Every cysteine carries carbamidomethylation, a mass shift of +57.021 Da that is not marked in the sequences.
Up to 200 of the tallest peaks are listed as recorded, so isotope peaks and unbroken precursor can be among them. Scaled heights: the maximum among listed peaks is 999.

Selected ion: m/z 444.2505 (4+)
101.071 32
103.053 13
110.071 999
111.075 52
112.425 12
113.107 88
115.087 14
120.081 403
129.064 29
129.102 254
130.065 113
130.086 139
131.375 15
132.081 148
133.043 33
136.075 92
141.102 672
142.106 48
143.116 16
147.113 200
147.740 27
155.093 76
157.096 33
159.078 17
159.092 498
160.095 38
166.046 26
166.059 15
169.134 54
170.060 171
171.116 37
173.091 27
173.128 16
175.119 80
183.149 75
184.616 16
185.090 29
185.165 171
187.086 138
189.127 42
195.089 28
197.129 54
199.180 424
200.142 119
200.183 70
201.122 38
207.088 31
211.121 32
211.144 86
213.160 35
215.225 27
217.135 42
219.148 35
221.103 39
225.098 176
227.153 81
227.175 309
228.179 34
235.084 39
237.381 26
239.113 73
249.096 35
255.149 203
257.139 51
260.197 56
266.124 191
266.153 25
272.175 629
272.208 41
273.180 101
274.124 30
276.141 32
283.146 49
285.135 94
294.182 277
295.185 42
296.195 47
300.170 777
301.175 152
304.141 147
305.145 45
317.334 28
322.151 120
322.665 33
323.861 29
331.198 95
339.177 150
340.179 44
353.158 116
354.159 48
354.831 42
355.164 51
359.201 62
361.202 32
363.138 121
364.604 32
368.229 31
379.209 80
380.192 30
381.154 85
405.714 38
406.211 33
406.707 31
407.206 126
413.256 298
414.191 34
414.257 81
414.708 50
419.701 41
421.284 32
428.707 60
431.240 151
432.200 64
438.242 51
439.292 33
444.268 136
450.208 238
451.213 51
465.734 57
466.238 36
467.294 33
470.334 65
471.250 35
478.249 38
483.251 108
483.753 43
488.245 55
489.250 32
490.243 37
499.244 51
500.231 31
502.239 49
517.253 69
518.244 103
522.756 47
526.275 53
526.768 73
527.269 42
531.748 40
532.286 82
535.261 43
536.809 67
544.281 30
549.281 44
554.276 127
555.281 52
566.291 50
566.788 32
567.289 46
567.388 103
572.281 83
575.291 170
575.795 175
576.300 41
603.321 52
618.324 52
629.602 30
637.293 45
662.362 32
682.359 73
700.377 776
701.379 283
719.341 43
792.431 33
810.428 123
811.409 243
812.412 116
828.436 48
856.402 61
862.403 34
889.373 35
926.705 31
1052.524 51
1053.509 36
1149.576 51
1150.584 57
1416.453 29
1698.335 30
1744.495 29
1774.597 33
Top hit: IWLLVPSHQPATHFK
Assignment confidence: 0.98
Not ruled out: nothing close
Formula: C86H128N22O19
Calculated monoisotopic mass: 1772.9726 Da
Precursor error: +0.2 ppm
Matched intensity: 63%
Neutral mass: 1772.973 Da
Fragment assignments: 101.071 imm Q; 110.071 imm H; 111.075 imm H isotope; 120.081 imm F; 129.102 y(1)-H2O; 130.086 y(1)-NH3; 147.113 y(1); 157.096 int PS-CO; 159.092 imm W; 160.095 imm W isotope; 169.134 int VP-CO; 173.091 int AT; 185.090 int PS; 185.165 int LV-CO; 197.129 int VP; 199.180 int LL-CO; 200.183 int LL-CO isotope; 207.088 int SH-H2O; 213.160 int LV; 221.103 int TH-H2O; 225.098 int SH; 227.175 int LL; 228.179 int LL isotope; 239.113 int TH; 257.139 int HF-CO; 266.124 int HQ; 272.175 a(2); 273.180 a(2) isotope; 285.135 int HF; 294.182 y(2); 295.185 y(2) isotope; 300.170 b(2); 301.175 b(2) isotope; 304.141 int PSH-H2O; 305.145 int PSH-H2O isotope; 322.151 int PSH; 353.158 int SHQ; 354.159 int SHQ isotope; 405.714 y(7)-H2O++; 406.211 y(7)-H2O++ isotope; 407.206 int PATH; 413.256 b(3); 414.257 b(3) isotope; 431.240 y(3); 450.208 int PSHQ; 451.213 int PSHQ isotope; 483.251 y(8)++; 483.753 y(8)++ isotope; 526.768 y(9)++; 527.269 y(9)++ isotope; 532.286 y(4); 554.276 int PATHF; 555.281 int PATHF isotope; 566.291 y(10)-H2O++; 566.788 y(10)-H2O++ isotope; 575.291 y(10)++; 575.795 y(10)++ isotope; 576.300 y(10)++ 2nd isotope; 603.321 y(5); 682.359 y(6)-H2O; 700.377 y(6); 701.379 y(6) isotope; 810.428 y(7)-H2O; 811.409 y(7)-NH3; 812.412 y(7)-NH3 isotope; 828.436 y(7); 1052.524 y(9); 1149.576 y(10); 1150.584 y(10) isotope

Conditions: The sample: run type: standard. Fragmentation type: HCD. The peptides are synthetic standards.